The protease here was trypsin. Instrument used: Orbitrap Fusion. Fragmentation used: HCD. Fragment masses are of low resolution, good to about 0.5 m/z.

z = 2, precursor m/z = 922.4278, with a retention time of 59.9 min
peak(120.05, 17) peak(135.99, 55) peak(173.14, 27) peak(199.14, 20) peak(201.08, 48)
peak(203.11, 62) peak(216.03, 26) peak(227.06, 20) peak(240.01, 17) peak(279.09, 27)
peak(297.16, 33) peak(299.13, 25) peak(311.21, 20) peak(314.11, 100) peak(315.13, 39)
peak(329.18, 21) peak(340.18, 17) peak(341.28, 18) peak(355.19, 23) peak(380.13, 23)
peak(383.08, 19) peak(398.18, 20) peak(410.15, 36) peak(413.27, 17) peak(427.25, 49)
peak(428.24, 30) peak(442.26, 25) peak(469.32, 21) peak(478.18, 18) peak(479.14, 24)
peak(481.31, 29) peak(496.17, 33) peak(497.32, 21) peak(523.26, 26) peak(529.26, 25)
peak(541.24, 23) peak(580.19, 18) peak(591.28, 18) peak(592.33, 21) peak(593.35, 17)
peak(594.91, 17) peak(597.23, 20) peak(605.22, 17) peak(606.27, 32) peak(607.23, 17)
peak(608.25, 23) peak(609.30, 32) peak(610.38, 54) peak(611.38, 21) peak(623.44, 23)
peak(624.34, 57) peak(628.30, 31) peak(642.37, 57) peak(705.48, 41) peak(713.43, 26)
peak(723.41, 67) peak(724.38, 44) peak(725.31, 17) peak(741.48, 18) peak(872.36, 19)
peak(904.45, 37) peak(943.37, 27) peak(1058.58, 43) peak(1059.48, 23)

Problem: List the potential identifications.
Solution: TDYTAAYDAFQQAVNR[Label:13C(6)15N(4)], 0.99

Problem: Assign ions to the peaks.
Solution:
299.13,y2
398.18,y3
469.32,y4
597.23,y5
872.36,y7
943.37,y8
1058.58,y9
380.13,b3
481.31,b4
623.44,b6
199.14,b2-18
605.22,b6-18
120.05,imm F
135.99,imm Y
1059.48,y9 M+1